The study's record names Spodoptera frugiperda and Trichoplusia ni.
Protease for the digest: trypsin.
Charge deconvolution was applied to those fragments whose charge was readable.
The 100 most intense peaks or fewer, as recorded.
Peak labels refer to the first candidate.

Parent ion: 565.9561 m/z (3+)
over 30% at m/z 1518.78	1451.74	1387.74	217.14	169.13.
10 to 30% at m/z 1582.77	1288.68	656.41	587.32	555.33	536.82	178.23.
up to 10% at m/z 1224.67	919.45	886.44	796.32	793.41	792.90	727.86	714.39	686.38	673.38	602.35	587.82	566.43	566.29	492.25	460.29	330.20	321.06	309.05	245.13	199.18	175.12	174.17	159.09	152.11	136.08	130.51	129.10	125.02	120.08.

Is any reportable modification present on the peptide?
Yes, it carries oxidation on M6.

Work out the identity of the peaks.
175.12	y1 +R
460.29	y4 +TIA
656.41	y6 +PV
587.32	y10^2
1288.68	y11 +D
1451.74	y12 +Y
1582.77	y13 +M
245.13	b2 +LM
1224.67	y11-CH4SO
1387.74	y12-CH4SO
1518.78	y13-CH4SO
217.14	a2
136.08	Imm-Y

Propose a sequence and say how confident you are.
LMYDVM(+15.99)RDPVTIAR, probability 99%

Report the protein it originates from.
LOW QUALITY PROTEIN: testis-expressed protein 2-like (LOC113492028, A0A7E5V9Z7, Trichoplusia ni), residues 876 to 889.

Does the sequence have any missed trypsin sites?
The sequence shows 1: after R7.

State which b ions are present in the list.
b2.